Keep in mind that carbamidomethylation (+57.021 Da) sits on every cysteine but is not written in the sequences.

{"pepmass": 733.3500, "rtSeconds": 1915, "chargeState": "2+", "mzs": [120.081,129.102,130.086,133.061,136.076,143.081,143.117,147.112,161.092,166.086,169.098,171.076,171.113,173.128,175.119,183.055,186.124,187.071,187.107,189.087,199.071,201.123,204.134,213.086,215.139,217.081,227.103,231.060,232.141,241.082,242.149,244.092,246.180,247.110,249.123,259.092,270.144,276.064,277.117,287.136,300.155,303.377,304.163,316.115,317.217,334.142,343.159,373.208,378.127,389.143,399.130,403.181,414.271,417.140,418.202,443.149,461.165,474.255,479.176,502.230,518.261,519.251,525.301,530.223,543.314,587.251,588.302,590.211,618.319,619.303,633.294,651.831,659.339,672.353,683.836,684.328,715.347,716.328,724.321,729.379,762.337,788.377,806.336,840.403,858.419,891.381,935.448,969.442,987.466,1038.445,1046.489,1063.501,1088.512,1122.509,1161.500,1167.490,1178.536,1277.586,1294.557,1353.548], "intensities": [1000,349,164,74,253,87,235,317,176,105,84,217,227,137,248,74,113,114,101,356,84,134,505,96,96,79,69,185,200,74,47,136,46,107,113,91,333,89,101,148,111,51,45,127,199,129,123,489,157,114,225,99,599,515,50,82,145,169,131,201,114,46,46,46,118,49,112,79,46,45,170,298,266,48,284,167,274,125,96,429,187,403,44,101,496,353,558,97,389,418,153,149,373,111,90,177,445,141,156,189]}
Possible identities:
- STVDQFEANTPEK, 90%
Theoretical neutral mass: 1464.6733 Da | Share of listed intensity explained: 33% | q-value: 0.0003 | Residues the ladder does not order: S1-T2, P11-E12
Peak assignments:
120.081  imm(F)
935.448  y8
373.208  y3
1178.536  y10
788.377  y7
189.087  b2
129.102  y1-H2O
270.144  b3-H2O
147.112  y1
659.339  y6
171.076  b2-H2O
161.092  a2
474.255  y4
130.086  y1-NH3
1046.489  y9-NH3
1063.501  y9
287.136  internal ANT
1277.586  y11
343.159  internal VDQ
588.302  y5
403.181  b4
1161.500  y10-NH3

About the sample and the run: For digestion, trypsin was used. Fragmentation: HCD.